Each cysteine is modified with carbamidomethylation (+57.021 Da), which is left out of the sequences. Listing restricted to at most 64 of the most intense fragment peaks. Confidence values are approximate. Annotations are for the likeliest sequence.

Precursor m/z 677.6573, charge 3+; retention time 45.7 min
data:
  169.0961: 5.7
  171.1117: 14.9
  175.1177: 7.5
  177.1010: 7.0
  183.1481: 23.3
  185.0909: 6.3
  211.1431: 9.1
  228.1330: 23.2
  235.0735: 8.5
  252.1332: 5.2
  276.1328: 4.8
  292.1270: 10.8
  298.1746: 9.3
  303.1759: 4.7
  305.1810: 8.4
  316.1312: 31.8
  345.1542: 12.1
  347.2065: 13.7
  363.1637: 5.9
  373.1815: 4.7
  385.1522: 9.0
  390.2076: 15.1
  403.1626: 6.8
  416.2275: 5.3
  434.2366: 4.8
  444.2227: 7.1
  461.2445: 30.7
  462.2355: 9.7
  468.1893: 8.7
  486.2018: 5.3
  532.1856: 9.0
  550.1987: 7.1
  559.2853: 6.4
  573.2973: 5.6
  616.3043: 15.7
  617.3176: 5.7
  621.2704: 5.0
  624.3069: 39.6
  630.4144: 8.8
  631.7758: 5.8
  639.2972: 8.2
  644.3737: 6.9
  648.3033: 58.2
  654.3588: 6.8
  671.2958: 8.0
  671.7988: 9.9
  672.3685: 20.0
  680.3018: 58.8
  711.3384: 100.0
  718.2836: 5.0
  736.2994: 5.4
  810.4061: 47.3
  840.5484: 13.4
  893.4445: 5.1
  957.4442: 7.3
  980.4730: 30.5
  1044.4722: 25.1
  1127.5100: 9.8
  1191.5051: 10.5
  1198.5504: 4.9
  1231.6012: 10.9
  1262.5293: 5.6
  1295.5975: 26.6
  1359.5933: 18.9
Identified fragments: 169.0961: internal PA, 171.1117: b2, 175.1177: y1, 183.1481: internal PI-CO, 185.0909: internal SP, 211.1431: internal PI, 228.1330: b3, 235.0735: internal M(+15.99)S, 276.1328: internal AGF, 292.1270: internal GFS, 298.1746: internal SPI, 303.1759: y3, 316.1312: internal PAM(+15.99), 363.1637: internal AGFS, 373.1815: y4-NH3, 390.2076: y4, 403.1626: internal PAM(+15.99)S, 434.2366: a5, 444.2227: b5-H2O, 461.2445: y5, 462.2355: b5, 550.1987: internal PAM(+15.99)SM(+15.99), 559.2853: b6, 624.3069: y6, 631.7758: y12^2, 644.3737: a7, 648.3033: y13-CH4SO^2, 654.3588: b7-H2O, 671.2958: y13-H2O^2, 671.7988: y13-H2O^2 13C, 672.3685: b7, 680.3018: y13^2, 711.3384: y7, 810.4061: y8, 893.4445: y9-CH4SO, 957.4442: y9, 980.4730: y10-CH4SO, 1044.4722: y10, 1127.5100: y11-CH4SO, 1191.5051: y11, 1198.5504: y12-CH4SO, 1295.5975: y13-CH4SO, 1359.5933: y13
First choice: VAGFSPIPAM(+15.99)SM(+15.99)VSYASGAR
Assignment confidence: 0.99
Molecular formula: C88H139N23O28S2; Theoretical neutral mass: 2029.9601 Da; Error: -4.9 ppm; Observed mass: 2029.950 Da; Residues the ladder does not order: V1-A2, F4-S5, G18-A19

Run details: Protease used: trypsin. Spectra from Orbitrap Fusion Lumos, fragmentation method HCD.